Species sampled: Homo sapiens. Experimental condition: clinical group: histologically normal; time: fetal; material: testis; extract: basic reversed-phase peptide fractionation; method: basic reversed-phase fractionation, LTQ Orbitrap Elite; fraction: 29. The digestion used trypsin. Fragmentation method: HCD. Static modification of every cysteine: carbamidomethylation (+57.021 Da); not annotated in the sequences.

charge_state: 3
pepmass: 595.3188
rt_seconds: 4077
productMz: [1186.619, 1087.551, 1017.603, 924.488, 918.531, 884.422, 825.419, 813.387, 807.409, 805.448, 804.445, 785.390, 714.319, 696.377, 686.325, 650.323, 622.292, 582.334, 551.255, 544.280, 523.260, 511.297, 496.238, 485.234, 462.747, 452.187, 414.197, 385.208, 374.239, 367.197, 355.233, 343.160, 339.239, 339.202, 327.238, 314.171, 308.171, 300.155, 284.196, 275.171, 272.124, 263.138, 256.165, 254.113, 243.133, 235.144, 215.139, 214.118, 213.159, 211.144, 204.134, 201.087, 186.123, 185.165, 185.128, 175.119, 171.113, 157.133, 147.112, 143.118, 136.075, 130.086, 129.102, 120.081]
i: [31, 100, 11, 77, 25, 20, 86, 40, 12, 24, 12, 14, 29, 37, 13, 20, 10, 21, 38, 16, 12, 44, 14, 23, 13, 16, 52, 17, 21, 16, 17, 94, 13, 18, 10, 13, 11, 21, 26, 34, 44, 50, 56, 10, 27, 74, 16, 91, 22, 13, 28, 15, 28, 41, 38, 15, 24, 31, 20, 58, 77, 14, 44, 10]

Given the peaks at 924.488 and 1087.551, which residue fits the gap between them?
The distance between the peaks is 163.063, which fits the residue mass of tyrosine (Y), 163.063.

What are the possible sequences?
1. (+43.01)-GLEAALVYVENAHVAGK (near certain, 99%)

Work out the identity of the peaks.
129.10 [y1-H2O], 130.09 [y1-NH3], 136.08 [immonium Y], 143.12 [VA-CO internal], 147.11 [y1], 157.13 [AL-CO internal], 171.11 [VA internal], 185.13 [AL internal], 185.17 [LV-CO internal], 186.12 [a2], 201.09 [EA internal], 204.13 [y2], 213.16 [LV internal], 214.12 [b2], 215.14 [LE-CO internal], 235.14 [VY-CO internal], 243.13 [LE internal], 254.11 [EAA-H2O internal], 256.17 [AAL internal], 263.14 [VY internal], 272.12 [EAA internal], 275.17 [y3], 284.20 [ALV internal], 308.17 [AHV internal], 314.17 [LEA internal], 343.16 [b3], 355.23 [AALV internal], 374.24 [y4], 385.21 [LEAA internal], 414.20 [b4], 452.19 [ENAH internal], 462.75 [y9++], 485.23 [b5], 511.30 [y5], 544.28 [y10++], 582.33 [y6], 696.38 [y7], 807.41 [y8-H2O], 825.42 [y8], 924.49 [y9], 1087.55 [y10], 1186.62 [y11]